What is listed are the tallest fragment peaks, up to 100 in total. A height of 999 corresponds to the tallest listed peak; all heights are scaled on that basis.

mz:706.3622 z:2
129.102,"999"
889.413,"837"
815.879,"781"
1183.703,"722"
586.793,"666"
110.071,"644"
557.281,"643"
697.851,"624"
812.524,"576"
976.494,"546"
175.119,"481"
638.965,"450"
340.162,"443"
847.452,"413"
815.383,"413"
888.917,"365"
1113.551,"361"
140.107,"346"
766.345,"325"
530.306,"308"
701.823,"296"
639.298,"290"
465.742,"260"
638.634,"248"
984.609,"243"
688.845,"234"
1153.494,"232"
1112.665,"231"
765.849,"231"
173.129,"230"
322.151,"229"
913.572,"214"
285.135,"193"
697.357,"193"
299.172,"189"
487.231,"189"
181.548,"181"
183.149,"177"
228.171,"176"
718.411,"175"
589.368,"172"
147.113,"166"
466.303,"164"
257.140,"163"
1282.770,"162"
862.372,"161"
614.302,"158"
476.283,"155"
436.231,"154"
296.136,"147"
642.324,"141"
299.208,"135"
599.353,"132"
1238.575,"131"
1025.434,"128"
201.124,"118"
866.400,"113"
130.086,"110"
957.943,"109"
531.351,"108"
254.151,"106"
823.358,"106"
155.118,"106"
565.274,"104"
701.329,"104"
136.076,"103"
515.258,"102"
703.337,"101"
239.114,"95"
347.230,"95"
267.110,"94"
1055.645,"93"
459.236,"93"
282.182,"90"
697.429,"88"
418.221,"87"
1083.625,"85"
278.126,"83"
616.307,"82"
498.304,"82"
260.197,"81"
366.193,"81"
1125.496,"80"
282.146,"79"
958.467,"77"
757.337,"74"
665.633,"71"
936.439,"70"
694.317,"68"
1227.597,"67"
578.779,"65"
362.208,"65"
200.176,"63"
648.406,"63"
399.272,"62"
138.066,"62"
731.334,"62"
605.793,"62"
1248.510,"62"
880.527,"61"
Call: K[Propionyl]NHEEEISTLR - 85%; else anything else - 15%
Molecular formula: C59H98N18O22 | Calculated monoisotopic mass: 1410.7103 Da | Matched intensity: 26% | Bonds covered: 8 of 10 | Source protein: Keratin, type I cytoskeletal 19 (KRT19, P08727) | Precursor neutral mass: 1410.710 Da
Peak labels:
110.071,H immonium
175.119,y(1)+
282.146,b(2)-NH3+
299.172,b(2)+
418.221,b(3)-H2O+
436.231,b(3)+
476.283,y(4)+
557.281,y(9)++
565.274,b(4)+
589.368,y(5)+
605.793,y(10)-NH3++
614.302,y(10)++
694.317,b(5)+
697.357,precursor-H2O++
697.851,precursor-NH3++
718.411,y(6)+
823.358,b(6)+
847.452,y(7)+
936.439,b(7)+
976.494,y(8)+
1113.551,y(9)+
1227.597,y(10)+

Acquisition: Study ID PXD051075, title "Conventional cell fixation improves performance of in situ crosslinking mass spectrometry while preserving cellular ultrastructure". Organisms in this study: Escherichia coli and Homo sapiens. Experimental condition: strain: A549; material: cells; treatment: 4% formaldehyde fixation; dose: 1 mM labeling reagent; time: 30 min labeling; medium: Ham's F-12K with 10% FBS. The enzyme used for digestion was trypsin. These are HCD spectra acquired on Orbitrap Eclipse.